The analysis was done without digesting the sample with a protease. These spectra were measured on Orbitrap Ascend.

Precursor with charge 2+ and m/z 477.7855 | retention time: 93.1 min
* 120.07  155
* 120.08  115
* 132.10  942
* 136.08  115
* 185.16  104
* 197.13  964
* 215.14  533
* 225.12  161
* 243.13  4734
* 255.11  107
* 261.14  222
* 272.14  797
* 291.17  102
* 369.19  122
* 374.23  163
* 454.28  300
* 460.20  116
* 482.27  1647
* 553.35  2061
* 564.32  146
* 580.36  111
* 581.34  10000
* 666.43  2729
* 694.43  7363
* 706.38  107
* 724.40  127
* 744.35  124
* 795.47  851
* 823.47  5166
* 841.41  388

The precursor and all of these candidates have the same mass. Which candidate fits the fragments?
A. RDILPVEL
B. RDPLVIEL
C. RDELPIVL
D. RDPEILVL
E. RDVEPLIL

Final answer: B, RDPLVIEL.

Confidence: confident
Identified fragments: 132.10 y1 | 261.14 y2 | 374.23 y3 | 272.14 b2 | 369.19 b3 | 482.27 b4 | 581.34 b5 | 291.17 b5²⁺ | 694.43 b6 | 823.47 b7 | 243.13 y2-H2O | 255.11 b2-NH3 | 564.32 b5-NH3 | 454.28 a4 | 553.35 a5 | 666.43 a6 | 795.47 a7